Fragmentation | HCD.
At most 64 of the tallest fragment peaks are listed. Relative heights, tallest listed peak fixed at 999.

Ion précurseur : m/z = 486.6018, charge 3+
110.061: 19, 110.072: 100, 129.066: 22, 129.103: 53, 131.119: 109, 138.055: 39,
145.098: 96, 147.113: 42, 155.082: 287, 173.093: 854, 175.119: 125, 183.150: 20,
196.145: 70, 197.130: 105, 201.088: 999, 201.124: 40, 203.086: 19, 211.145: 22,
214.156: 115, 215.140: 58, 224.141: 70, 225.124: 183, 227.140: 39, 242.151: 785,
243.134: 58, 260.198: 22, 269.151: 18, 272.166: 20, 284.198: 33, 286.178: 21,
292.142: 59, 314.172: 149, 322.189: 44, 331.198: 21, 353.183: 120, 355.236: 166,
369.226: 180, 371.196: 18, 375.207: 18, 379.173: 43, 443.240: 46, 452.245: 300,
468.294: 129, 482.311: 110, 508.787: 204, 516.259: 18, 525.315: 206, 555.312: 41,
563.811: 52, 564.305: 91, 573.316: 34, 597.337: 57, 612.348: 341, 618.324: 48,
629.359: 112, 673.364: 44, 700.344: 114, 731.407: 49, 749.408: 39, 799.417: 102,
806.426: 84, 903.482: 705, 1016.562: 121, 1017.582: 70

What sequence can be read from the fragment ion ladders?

The 3+ precursor ion, m/z 486.6018, has neutral mass 1456.784 Da.

y series (read from the C-terminus; start 19.018, water plus a proton):
y1 175.119: +156.101 = R
y? 468.294: +293.175 = maybe H + R; order not shown
y? 525.315: +57.021 = G
y? 612.348: +87.033 = S
y? 749.408: +137.060 = H
y? 806.426: +57.018 = G
y? 903.482: +97.056 = P
y? 1016.562: +113.080 = L/I
MH+ - last y ion: 441.23 = a gap that this step does not resolve

Start at 1.007 (a proton) and follow the b series from the N-terminus:
b2 201.088: +200.081 = maybe A + E; order not shown
b3 314.172: +113.084 = L/I
b5 555.312: +241.140 = maybe L/I + Q; order not shown

b 314.172 plus y 1016.562 differs from the neutral mass plus two protons by 128.06 = Q

Result: [200.081]LQLPGHSG[293.175]R, incomplete where a mass is shown. Any L could be I.

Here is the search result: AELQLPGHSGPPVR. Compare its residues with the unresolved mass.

The gap of 200.081 is AE, calculated 200.080.
The gap of 293.175 is PPV, calculated 293.174.
Its calculated mass is 1456.779 Da, and the precursor gives 1456.784.

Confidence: high
Identified fragments:
175.119 y1
468.294 y4
525.315 y5
612.348 y6
749.408 y7
375.207 y7++
806.426 y8
903.482 y9
452.245 y9++
1016.562 y10
508.787 y10++
629.359 y12++
201.088 b2
314.172 b3
555.312 b5
443.240 y9-H2O++
563.811 y11-H2O++
564.305 y11-NH3++
173.093 a2
286.178 a3
155.082 internal PG
183.150 internal LP-CO
197.130 internal PV
211.145 internal LP
214.156 internal LQ-CO
215.140 internal EL-CO
225.124 internal EL-H2O
242.151 internal LQ
243.134 internal EL
292.142 internal PGH
353.183 internal ELQ-H2O
355.236 internal LQL
371.196 internal ELQ
379.173 internal PGHS
110.072 H immonium